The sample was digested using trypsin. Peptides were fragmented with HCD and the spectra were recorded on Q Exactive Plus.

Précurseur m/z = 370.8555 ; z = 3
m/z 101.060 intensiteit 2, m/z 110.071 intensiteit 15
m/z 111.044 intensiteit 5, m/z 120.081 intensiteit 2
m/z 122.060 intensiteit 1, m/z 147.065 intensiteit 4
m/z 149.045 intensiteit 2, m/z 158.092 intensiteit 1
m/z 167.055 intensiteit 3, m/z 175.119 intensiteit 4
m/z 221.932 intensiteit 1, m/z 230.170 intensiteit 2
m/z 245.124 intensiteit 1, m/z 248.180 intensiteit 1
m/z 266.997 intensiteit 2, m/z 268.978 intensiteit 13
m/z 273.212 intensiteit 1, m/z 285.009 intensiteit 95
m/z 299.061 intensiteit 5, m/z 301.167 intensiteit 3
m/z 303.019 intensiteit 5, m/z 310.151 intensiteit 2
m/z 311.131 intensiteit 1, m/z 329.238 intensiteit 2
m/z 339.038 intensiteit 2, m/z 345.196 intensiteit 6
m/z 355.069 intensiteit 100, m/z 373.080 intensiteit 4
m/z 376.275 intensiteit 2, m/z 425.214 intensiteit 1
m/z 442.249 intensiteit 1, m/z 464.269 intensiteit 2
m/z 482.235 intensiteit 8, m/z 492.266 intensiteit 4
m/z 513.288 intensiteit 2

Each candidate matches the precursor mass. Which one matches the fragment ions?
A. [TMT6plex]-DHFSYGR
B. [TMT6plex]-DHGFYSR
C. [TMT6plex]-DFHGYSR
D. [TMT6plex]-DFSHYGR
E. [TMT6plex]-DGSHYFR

Pick C, [TMT6plex]-DFHGYSR.

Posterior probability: 99%
Assignments: {"H immonium": 110.071, "y4": 482.235, "b1": 345.196, "b2": 492.266, "y1": 175.119, "tag ion": 230.170, "a2": 464.269, "y5^2": 310.151, "F immonium": 120.081, "y1-17": 158.092, "y3": 425.214, "y2-17": 245.124}